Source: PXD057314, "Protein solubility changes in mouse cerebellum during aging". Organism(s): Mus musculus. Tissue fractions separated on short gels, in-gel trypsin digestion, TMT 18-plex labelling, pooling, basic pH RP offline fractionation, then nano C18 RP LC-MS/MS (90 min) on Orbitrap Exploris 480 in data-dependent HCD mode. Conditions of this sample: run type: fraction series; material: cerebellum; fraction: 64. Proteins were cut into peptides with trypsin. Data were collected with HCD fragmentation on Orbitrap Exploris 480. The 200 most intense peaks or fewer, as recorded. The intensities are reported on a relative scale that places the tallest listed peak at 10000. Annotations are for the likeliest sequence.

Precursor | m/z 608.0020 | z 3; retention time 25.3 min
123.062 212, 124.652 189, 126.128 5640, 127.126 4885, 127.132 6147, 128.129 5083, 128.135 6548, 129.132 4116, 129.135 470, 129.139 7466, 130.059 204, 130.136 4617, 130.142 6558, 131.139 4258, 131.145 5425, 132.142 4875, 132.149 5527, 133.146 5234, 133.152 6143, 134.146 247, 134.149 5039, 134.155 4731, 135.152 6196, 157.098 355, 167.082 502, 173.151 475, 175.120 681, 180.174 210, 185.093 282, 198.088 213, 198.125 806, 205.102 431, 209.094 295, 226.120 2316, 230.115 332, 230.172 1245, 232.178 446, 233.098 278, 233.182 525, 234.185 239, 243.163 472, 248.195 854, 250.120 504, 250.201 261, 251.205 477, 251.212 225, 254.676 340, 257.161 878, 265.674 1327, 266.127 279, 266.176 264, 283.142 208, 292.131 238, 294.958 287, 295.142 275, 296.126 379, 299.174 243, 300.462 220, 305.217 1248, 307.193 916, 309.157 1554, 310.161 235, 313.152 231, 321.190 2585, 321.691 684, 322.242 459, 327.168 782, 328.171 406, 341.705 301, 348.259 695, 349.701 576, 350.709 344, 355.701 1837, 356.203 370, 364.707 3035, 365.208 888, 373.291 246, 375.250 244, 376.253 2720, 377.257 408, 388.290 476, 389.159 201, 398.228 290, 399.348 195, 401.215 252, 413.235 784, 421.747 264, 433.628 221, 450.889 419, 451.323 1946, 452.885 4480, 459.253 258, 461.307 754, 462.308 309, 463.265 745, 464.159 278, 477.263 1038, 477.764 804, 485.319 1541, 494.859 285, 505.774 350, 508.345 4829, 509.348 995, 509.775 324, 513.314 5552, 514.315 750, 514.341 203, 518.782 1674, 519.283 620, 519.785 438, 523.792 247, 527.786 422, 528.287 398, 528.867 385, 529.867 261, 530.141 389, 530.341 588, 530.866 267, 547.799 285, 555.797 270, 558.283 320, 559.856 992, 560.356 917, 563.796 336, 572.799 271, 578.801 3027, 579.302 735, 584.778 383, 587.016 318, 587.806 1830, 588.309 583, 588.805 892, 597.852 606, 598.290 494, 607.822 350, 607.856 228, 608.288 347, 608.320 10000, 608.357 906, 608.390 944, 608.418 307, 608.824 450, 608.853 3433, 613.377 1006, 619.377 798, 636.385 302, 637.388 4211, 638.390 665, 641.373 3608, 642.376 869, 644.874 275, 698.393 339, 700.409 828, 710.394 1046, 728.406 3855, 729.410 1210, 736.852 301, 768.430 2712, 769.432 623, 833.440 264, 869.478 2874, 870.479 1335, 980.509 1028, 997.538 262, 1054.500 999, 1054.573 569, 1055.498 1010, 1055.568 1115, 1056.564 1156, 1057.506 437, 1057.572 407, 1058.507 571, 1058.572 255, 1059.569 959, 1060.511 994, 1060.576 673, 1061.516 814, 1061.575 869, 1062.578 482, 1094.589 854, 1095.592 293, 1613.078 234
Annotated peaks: 451.323 = y_1 +K(+304.21) | 508.345 = y_2 +G | 254.676 = y_2²⁺ | 637.388 = y_3 +E | 768.430 = y_4 +M | 869.478 = y_5 +T | 997.538 = y_6 +Q | 1094.589 = y_7 +P | 547.799 = y_7²⁺ | 376.253 = b_1 +(+304.21)-A | 513.314 = b_2 +H | 257.161 = b_2²⁺ | 641.373 = b_3 +Q | 321.190 = b_3²⁺ | 728.406 = b_4 +S | 364.707 = b_4²⁺ | 413.235 = b_5²⁺ +P | 477.263 = b_6²⁺ +Q | 1054.573 = b_7 +T | 527.786 = b_7²⁺ | 619.377 = y_3-H2O | 980.509 = y_6-NH3 | 710.394 = b_4-H2O | 355.701 = b_4-H2O²⁺ | 518.782 = b_7-H2O²⁺ | 348.259 = a_1 | 485.319 = a_2 | 613.377 = a_3 | 700.409 = a_4 | 157.098 = SP-CO internal | 167.082 = SP-H2O internal | 185.093 = SP internal | 198.125 = PQ-CO internal | 205.102 = TM-CO internal | 226.120 = PQ internal | 230.115 = QT internal | 233.098 = TM internal | 266.127 = HQ internal | 295.142 = QSP-H2O internal | 309.157 = PQT-H2O internal | 313.152 = QSP internal | 327.168 = PQT internal | 305.217 = cleaved tag | 126.128 = reporter ion | 127.126 = reporter ion | 127.132 = reporter ion | 128.129 = reporter ion | 128.135 = reporter ion | 129.132 = reporter ion | 129.135 = reporter ion | 129.139 = reporter ion | 130.136 = reporter ion | 130.142 = reporter ion | 131.139 = reporter ion | 131.145 = reporter ion | 132.142 = reporter ion | 132.149 = reporter ion | 133.146 = reporter ion | 133.152 = reporter ion | 134.146 = reporter ion | 134.149 = reporter ion | 134.155 = reporter ion | 135.152 = reporter ion | 310.161 = PQT-H2O internal iso1 | 321.691 = b_3²⁺ iso1 | 356.203 = b_4-H2O²⁺ iso1 | 365.208 = b_4²⁺ iso1 | 377.257 = b_1 iso1 | 477.764 = b_6²⁺ iso1 | 509.348 = y_2 iso1 | 514.315 = b_2 iso1 | 519.283 = b_7-H2O²⁺ iso1 | 519.785 = b_7-H2O²⁺ iso2 | 528.287 = b_7²⁺ iso1 | 638.390 = y_3 iso1 | 642.376 = b_3 iso1 | 729.410 = b_4 iso1 | 769.432 = y_4 iso1 | 870.479 = y_5 iso1 | 1095.592 = y_7 iso1
Sequences that fit:
#1 (+304.21)-AHQSPQTMEGK(+304.21) (very high, 99%)
Molecular formula: C65[13C]14H130N18[15N]4O24S
Calculated monoisotopic mass: 1820.9700 Da
Mass error: +7.8 ppm
Matched intensity: 72%
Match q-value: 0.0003
Organism: Mus musculus
Observed mass: 1820.984 Da
Residues whose order the peaks leave open: none